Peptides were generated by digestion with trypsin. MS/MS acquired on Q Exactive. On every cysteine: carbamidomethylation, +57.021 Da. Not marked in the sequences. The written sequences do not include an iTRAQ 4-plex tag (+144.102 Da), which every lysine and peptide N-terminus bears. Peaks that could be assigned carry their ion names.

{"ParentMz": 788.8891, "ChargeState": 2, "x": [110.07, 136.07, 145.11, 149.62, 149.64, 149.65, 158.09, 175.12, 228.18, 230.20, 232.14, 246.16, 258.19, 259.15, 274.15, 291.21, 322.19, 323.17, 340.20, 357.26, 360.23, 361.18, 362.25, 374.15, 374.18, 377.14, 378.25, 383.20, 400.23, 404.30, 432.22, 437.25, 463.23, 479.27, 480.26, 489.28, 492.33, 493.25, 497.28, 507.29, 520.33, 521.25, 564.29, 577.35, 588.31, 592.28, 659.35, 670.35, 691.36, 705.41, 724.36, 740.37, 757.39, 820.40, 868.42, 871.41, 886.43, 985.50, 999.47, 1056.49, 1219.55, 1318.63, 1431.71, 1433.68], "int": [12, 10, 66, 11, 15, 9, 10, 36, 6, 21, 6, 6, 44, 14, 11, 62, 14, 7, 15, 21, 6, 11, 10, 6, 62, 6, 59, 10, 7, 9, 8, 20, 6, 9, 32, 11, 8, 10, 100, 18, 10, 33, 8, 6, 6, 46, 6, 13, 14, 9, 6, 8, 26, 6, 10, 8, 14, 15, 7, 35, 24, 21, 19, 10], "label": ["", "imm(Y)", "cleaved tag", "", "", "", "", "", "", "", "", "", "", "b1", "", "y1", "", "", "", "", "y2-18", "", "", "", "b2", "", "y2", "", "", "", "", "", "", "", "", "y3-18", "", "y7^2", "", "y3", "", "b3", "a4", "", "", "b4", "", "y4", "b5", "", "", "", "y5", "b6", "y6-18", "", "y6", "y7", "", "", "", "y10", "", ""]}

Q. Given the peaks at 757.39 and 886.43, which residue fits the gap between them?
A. The gap comes to 129.04. The residue that fits is glutamate (E), residue mass 129.04.

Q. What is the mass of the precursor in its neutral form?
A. (m/z − 1.00728) × 2 = 1575.764 Da.

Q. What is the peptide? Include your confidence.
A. {"NDFAVESYESK": "secure, 99%"}

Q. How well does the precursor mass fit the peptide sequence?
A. -1.5 ppm, based on a calculated m/z of 788.8903.